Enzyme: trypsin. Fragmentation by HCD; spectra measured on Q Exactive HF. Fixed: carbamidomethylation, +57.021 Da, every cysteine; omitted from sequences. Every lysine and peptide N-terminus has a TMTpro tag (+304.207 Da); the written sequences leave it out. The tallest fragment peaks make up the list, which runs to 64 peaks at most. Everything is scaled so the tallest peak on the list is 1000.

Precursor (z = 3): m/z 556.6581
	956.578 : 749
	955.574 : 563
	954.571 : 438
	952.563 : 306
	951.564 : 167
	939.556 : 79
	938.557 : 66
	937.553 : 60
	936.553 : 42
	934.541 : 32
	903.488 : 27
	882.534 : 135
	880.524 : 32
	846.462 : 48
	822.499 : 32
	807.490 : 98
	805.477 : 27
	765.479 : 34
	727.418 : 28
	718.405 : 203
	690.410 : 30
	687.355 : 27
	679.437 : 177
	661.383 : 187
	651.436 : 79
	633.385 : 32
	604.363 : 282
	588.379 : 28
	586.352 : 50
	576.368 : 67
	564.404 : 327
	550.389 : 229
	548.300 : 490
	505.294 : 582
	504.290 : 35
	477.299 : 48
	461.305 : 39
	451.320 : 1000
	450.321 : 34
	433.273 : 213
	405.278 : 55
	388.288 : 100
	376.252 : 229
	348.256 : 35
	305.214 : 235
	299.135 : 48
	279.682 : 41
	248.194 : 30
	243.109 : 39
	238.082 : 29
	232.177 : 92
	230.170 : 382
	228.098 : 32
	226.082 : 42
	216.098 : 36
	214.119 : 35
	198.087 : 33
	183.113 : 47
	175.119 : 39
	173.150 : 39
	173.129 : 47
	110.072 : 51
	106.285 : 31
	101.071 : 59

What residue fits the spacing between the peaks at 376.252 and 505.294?
gap=129.042; residue=glutamate (E); residue mass=129.043

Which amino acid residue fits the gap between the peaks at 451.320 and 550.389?
The spacing of 99.069 matches valine (V), whose residue mass is 99.068.

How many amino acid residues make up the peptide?
The peptide has 10 residues.

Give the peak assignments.
101.071 imm Q; 305.214 whole tag; 348.256 a1; 376.252 b1; 451.320 y1; 477.299 a2; 505.294 b2; 550.389 y2; 576.368 a3; 586.352 b3-H2O; 604.363 b3; 651.436 y3; 690.410 a4; 718.405 b4; 765.479 y4; 805.477 y5-NH3; 822.499 y5; 846.462 b5; 903.488 b6

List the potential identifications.
AEVNQGNTVK (firm)

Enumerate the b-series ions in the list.
b1, b2, b3, b4, b5 and b6.

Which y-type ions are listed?
y1, y2, y3, y4 and y5.